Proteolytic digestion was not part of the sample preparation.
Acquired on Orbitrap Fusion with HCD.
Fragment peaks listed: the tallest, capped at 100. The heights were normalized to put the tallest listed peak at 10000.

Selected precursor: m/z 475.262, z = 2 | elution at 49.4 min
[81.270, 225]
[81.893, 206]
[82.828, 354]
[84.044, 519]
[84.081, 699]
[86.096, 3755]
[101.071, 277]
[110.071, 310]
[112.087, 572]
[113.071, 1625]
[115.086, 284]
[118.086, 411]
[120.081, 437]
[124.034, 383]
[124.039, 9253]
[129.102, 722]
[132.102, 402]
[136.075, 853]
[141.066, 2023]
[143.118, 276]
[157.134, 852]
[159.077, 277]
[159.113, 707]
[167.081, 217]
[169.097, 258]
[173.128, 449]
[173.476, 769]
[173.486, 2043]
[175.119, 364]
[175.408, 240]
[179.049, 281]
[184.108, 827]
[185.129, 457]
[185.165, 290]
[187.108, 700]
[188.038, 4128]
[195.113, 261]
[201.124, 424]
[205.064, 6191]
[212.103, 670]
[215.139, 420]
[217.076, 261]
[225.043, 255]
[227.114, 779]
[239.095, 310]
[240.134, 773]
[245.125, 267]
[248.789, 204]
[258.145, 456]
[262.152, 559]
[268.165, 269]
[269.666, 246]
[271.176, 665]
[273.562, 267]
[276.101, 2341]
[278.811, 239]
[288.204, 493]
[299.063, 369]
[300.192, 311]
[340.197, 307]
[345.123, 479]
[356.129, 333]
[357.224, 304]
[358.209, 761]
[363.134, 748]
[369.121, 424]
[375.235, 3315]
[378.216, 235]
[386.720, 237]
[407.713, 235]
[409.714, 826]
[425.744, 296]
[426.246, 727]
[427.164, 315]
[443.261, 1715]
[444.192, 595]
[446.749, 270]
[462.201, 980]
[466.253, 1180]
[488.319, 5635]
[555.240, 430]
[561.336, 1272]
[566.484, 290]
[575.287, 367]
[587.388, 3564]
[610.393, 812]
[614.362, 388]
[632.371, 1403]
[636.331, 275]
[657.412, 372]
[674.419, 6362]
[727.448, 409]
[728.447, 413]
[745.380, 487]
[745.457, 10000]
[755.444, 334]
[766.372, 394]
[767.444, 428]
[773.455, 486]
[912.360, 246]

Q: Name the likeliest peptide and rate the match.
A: GM[Oxidation]ASVISRL
How sure: confident, 99%

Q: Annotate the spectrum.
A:
132.102: y1
288.204: y2
375.235: y3
488.319: y4
587.388: y5
674.419: y6
745.457: y7
446.749: y8++
205.064: b2
276.101: b3
363.134: b4
462.201: b5
575.287: b6
409.714: b8++
271.176: y2-NH3
357.224: y3-H2O
358.209: y3-NH3
727.448: y7-H2O
141.066: b2-CH4SO
212.103: b3-CH4SO
345.123: b4-H2O
444.192: b5-H2O
443.261: precursor-CH4SO++
466.253: precursor-H2O++
159.077: int. AS
159.113: int. SV-CO
169.097: int. SV-H2O
173.128: int. IS-CO
187.108: int. SV
201.124: int. IS
240.134: int. ASV-H2O
258.145: int. ASV
300.192: int. SVI
86.096: immonium L/I
112.087: immonium R-NH3

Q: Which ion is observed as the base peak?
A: Identity of m/z 745.457: y7 - the last 7 residues (ASVISRL), charge 1+.

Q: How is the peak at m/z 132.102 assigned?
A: The ion observed at m/z 132.102 is y1. It represents the last residue (L), charge 1+.